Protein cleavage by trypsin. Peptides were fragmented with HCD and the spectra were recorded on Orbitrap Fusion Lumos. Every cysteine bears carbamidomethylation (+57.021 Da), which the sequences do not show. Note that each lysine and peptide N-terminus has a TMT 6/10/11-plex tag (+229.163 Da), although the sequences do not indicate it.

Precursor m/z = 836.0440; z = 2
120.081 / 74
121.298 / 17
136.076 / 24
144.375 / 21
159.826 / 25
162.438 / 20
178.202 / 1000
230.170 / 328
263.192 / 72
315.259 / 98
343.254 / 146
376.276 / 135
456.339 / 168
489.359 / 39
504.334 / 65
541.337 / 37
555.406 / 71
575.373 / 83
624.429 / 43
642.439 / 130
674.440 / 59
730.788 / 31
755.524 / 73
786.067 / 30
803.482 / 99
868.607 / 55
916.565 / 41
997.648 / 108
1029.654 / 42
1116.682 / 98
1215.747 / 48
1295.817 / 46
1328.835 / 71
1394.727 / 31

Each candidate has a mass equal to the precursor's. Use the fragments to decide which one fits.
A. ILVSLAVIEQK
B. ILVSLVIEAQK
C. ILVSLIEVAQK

ILVSLIEVAQK, listed as C. The number of matched b and y ions is 13 for A, 14 for B and 18 for C.

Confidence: 99%
Assignments:
  376.276 y1
  504.334 y2
  575.373 y3
  674.440 y4
  803.482 y5
  916.565 y6
  1029.654 y7
  1116.682 y8
  1215.747 y9
  1328.835 y10
  343.254 b1
  456.339 b2
  555.406 b3
  642.439 b4
  755.524 b5
  868.607 b6
  997.648 b7
  1295.817 b10
  624.429 b4-H2O
  315.259 a1
  230.170 tag ion